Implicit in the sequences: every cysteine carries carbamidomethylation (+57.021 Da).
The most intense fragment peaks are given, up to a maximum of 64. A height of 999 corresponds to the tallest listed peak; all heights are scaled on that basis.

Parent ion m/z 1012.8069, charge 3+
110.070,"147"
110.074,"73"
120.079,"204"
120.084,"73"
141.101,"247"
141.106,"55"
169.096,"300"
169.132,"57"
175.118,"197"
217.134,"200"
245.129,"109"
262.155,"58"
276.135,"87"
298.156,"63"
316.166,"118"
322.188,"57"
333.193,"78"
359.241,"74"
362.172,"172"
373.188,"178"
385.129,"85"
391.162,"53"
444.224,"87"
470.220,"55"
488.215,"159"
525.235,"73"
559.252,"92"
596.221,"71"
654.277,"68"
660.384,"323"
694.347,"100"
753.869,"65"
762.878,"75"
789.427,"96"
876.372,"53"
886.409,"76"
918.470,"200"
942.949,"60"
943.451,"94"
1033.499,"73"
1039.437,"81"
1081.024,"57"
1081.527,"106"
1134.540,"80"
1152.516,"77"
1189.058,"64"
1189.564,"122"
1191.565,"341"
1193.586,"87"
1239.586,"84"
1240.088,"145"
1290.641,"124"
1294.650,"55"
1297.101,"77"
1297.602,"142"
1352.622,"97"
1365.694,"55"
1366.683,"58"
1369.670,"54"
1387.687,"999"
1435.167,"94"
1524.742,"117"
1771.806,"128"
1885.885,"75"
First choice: APFQDTSEYIISCHPVGTDEEPLQFR
Confidence in the match: 0.99
Chemical formula: C134H198N34O45S
Share of listed intensity explained: 82%
Protein: Fibronectin (FN1, P02751)
Protein positions: 2215-2240
Stretches of unproven order: A1-P2, S7-E8, S12-C13, P22-Q24
Fragment assignments:
175.12 → y1
322.19 → y2
660.38 → y5
789.43 → y6
918.47 → y7
1033.50 → y8
1134.54 → y9
1191.57 → y10
1290.64 → y11
1387.69 → y12
694.35 → y12(2+)
1524.74 → y13
762.88 → y13(2+)
1771.81 → y15
886.41 → y15(2+)
942.95 → y16(2+)
1081.02 → y18(2+)
1189.06 → y20(2+)
1239.59 → y21(2+)
1297.10 → y22(2+)
169.10 → b2
316.17 → b3
444.22 → b4
559.25 → b5
876.37 → b8
1039.44 → b9
1152.52 → b10
1369.67 → y12-H2O
753.87 → y13-H2O(2+)
298.16 → b3-H2O
141.10 → a2
217.13 → internal-PF-CO
245.13 → internal-PF
276.14 → internal-FQ
373.19 → internal-PFQ
385.13 → internal-SCH
391.16 → internal-FQD
488.22 → internal-PFQD
110.07 → immonium H
120.08 → immonium F
943.45 → y16(2+) 13C
1081.53 → y18(2+) 13C
1189.56 → y20(2+) 13C
1240.09 → y21(2+) 13C
1297.60 → y22(2+) 13C

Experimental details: The sample was taken from Homo sapiens. Precursors were fragmented using HCD.